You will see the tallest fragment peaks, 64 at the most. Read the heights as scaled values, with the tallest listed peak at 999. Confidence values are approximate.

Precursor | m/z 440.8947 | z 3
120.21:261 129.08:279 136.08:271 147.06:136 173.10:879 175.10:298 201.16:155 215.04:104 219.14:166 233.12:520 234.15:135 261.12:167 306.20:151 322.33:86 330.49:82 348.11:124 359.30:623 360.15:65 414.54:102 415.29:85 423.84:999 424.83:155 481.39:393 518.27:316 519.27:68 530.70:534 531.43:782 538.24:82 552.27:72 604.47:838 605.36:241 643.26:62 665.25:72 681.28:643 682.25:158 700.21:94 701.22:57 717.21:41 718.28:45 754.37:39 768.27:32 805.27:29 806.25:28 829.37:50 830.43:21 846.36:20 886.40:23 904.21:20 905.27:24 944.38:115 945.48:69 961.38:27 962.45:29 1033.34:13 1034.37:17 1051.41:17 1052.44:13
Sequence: IFVDEGPSMK[+42.0106]R - toss-up
Peak annotations:
120.21 261 immonium F
129.08 279 ?
136.08 271 ?
147.06 136 ?
173.10 879 y2²⁺
175.10 298 y1
201.16 155 ?
215.04 104 ?
219.14 166 ?
233.12 520 a2
234.15 135 ?
261.12 167 b2
306.20 151 ?
322.33 86 b6-H2O²⁺ or y5-NH3²⁺
330.49 82 y5²⁺
348.11 124 ?
359.30 623 y6²⁺
360.15 65 ?
414.54 102 ?
415.29 85 ?
423.84 999 y7²⁺
424.83 155 ?
481.39 393 y8²⁺
518.27 316 ?
519.27 68 ?
530.70 534 y9²⁺
531.43 782 ?
538.24 82 ?
552.27 72 ?
604.47 838 y10²⁺
605.36 241 ?
643.26 62 ?
665.25 72 ?
681.28 643 ?
682.25 158 ?
700.21 94 ?
701.22 57 ?
717.21 41 y6
718.28 45 ?
754.37 39 ?
768.27 32 ?
805.27 29 ?
806.25 28 ?
829.37 50 y7-NH3
830.43 21 y7-NH3 iso1
846.36 20 y7
886.40 23 ?
904.21 20 ?
905.27 24 ?
944.38 115 y8-NH3
945.48 69 y8-NH3 iso1
961.38 27 y8
962.45 29 ?
1033.34 13 ?
1034.37 17 ?
1051.41 17 ?
1052.44 13 ?

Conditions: Enzyme: trypsin. Acquisition details: instrument Orbitrap Fusion, fragmentation HCD. MS2 resolution: low (0.5 m/z tolerance).